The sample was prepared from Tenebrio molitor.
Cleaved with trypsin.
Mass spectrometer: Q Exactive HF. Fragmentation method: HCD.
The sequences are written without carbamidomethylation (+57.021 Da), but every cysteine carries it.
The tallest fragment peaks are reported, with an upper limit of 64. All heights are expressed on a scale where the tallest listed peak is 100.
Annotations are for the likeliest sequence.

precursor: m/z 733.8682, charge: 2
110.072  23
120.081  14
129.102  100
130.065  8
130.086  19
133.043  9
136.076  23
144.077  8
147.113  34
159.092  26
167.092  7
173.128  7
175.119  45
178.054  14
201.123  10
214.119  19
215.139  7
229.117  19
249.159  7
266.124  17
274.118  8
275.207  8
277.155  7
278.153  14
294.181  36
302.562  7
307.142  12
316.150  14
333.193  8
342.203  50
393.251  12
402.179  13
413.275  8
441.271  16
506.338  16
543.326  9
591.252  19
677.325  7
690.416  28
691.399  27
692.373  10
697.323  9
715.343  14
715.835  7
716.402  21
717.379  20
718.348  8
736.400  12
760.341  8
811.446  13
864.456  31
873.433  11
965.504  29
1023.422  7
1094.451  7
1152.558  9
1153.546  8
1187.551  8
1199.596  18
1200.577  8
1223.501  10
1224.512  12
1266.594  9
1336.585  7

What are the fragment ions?
y1 +K at 147.113 | y2 +K at 275.207 | y6 at 736.400 | y8 +GA at 864.456 | y9 +T at 965.504 | y12++ +SDW at 677.325 | b2 +IS at 201.123 | b3 +D at 316.150 | y1-H2O at 129.102 | y1-NH3 at 130.086 | a2 at 173.128 | imm F at 120.081 | imm W at 159.092

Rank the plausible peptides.
ISDWTGAAFQDKK
Confidence in the match: 0.99
Could also be: -